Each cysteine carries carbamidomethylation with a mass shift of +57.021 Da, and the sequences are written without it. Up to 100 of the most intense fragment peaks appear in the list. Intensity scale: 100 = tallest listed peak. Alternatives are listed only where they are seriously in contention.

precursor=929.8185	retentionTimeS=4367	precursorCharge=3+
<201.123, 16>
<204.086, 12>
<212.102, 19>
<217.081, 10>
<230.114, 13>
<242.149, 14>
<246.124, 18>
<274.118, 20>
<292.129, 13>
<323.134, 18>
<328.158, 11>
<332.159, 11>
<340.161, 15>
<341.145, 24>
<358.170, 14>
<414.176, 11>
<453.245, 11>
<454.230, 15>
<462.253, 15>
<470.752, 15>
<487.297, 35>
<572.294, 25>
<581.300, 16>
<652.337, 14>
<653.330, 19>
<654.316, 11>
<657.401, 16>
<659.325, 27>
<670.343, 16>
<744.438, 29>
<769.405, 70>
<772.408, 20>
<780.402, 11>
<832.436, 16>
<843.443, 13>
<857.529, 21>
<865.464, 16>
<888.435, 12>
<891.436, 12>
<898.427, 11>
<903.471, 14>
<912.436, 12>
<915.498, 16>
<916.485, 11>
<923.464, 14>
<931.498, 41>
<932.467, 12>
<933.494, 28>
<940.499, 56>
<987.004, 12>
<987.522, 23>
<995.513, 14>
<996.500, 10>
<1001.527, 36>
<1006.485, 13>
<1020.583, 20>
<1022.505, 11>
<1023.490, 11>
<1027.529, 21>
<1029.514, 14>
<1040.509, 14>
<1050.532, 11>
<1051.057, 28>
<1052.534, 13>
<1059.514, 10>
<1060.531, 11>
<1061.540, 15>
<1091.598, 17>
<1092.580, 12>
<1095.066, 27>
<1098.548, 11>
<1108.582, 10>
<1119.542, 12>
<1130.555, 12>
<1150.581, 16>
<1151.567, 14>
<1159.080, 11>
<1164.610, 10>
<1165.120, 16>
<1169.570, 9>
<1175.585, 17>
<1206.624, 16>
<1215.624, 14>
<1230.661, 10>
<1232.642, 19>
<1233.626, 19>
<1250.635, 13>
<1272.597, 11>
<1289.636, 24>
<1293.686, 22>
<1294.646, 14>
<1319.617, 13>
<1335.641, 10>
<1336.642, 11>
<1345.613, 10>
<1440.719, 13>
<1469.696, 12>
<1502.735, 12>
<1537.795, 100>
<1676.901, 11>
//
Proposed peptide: QTQLQAQQGGPIPFSDAYLSGLPSKR
Confidence: high
Lower-ranked matches: nothing close
Formula: C123H195N35O39; Theoretical neutral mass: 2786.4351 Da; Share of listed intensity explained: 49%; Cleavages seen: 16 of 25; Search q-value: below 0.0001; Measured neutral mass: 2786.434 Da; Stretches of unproven order: Q1-T2, P11-I12, P13-F14, D16-A17, G21-L22, P23-R26
Peak assignments: y4 at 487.297; y6 at 657.401; y7 at 744.438; y8 at 857.529; y9 at 1020.583; y11 at 1206.624; y12 at 1293.686; y14 at 1537.795; y14^2 at 769.405; y18^2 at 931.498; y19^2 at 995.513; y21^2 at 1095.066; y22^2 at 1159.080; y23^2 at 1215.624; b2 at 230.114; b3 at 358.170; b6 at 670.343; b10 at 1040.509; b12 at 1250.635; y16-H2O^2 at 865.464; y19-NH3^2 at 987.004; y20-H2O^2 at 1050.532; y20-NH3^2 at 1051.057; y22-NH3^2 at 1150.581; b2-H2O at 212.102; b3-H2O at 340.161; b3-NH3 at 341.145; b4-H2O at 453.245; b4-NH3 at 454.230; b5-H2O at 581.300; b6-H2O at 652.337; b6-NH3 at 653.330; b7-H2O at 780.402; b10-H2O at 1022.505; b10-NH3 at 1023.490; b11-H2O at 1119.542; b12-H2O at 1232.642; b12-NH3 at 1233.626; internal LS at 201.123; internal QL at 242.149; internal QAQ at 328.158; internal PFS at 332.159

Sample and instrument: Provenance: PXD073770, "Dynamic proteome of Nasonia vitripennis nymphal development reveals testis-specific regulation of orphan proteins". Sampled organism(s): Nasonia vitripennis. The protease here was trypsin. The peptides were measured on Q Exactive HF.